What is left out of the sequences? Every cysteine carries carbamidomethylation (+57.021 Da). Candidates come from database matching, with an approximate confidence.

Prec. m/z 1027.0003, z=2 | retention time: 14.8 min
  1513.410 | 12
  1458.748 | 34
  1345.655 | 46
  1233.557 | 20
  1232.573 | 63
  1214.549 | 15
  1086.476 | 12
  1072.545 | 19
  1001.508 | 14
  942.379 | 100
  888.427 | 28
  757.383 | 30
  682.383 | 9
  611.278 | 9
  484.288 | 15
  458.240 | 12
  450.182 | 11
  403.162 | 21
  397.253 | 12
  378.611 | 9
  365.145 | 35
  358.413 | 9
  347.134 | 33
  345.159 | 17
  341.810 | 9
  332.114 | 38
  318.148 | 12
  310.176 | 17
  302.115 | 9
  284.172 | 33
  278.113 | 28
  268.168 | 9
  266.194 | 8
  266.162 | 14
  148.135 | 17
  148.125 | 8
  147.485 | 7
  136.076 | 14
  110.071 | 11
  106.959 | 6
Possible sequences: {"YNSMVLICALMGSESLHK": "firm"}
Mods: only the fixed ones | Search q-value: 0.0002 | Neutral mass: 2051.986 Da | Order not shown by the fragments: Y1-N2, M4-V5, G12-E14, H17-K18
Peak labels: 110.071 is imm(H) | 136.076 is imm(Y) | 266.162 is y2-H2O | 278.113 is b2 | 284.172 is y2 | 318.148 is int(SMV) | 345.159 is int(ICA) | 347.134 is b3-H2O | 365.145 is b3 | 397.253 is y3 | 458.240 is int(LICA) | 484.288 is y4 | 757.383 is y7 | 888.427 is y8 | 1001.508 is y9 | 1072.545 is y10 | 1232.573 is y11 | 1345.655 is y12 | 1458.748 is y13

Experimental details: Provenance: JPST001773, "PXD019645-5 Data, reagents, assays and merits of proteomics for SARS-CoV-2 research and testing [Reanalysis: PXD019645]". The protein sample was treated with trypsin for digestion. MS instrument: Orbitrap Fusion Lumos.